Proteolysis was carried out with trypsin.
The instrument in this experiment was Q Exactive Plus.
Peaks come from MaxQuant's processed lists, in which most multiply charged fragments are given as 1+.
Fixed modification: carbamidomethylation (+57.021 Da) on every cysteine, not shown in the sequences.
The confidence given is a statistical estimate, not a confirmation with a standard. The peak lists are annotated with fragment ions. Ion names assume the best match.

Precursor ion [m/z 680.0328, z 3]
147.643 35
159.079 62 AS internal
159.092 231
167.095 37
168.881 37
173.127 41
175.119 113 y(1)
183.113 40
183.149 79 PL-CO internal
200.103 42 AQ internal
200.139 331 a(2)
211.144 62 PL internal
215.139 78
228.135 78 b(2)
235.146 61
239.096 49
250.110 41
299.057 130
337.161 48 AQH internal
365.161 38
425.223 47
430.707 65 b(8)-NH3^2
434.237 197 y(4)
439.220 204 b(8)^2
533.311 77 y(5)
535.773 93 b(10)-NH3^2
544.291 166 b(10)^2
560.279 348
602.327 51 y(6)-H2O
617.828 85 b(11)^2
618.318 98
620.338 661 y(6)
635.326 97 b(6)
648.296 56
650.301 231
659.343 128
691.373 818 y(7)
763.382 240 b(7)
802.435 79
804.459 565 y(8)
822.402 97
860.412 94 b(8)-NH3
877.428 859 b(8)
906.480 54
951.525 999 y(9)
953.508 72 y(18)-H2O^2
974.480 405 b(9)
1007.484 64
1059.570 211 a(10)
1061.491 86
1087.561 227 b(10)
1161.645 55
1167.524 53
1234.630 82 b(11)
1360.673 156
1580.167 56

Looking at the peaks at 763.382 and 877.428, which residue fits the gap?
gap=114.046; residue=asparagine (N); residue mass=114.043

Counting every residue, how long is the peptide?
19 residues.

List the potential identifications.
NIAQHAQNPLFIASVSATR (very high, 99%)

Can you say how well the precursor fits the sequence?
Calculation gives m/z 680.0325, hence an error of +0.5 ppm.

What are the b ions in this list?
b2, b6, b7, b8, b9, b10 and b11.